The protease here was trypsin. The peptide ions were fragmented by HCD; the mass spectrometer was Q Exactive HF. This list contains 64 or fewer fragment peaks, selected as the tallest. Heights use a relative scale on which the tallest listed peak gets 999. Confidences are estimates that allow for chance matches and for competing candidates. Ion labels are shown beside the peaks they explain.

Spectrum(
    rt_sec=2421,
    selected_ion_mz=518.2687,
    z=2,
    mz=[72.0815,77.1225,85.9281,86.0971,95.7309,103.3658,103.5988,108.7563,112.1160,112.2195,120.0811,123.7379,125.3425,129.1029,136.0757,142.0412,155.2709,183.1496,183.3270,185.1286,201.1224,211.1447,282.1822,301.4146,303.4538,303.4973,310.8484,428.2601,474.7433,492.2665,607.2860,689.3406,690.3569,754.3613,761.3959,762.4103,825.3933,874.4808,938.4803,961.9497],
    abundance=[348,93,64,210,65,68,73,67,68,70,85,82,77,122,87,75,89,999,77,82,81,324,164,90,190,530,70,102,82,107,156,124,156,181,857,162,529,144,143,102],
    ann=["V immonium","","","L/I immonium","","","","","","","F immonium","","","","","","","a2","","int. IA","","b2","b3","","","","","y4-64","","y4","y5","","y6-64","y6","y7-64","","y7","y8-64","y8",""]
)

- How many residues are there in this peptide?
  It contains 9 residues.

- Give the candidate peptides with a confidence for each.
  PIAFDAVM[Oxidation]R
Estimated probability: 99%

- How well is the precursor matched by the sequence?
  Error in ppm: +0.9 (calculated m/z 518.2682).

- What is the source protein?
  Secretory 24CD, isoform C (Sec24CD, M9PC99), residues 846 to 854.

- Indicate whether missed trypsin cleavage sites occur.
  None present.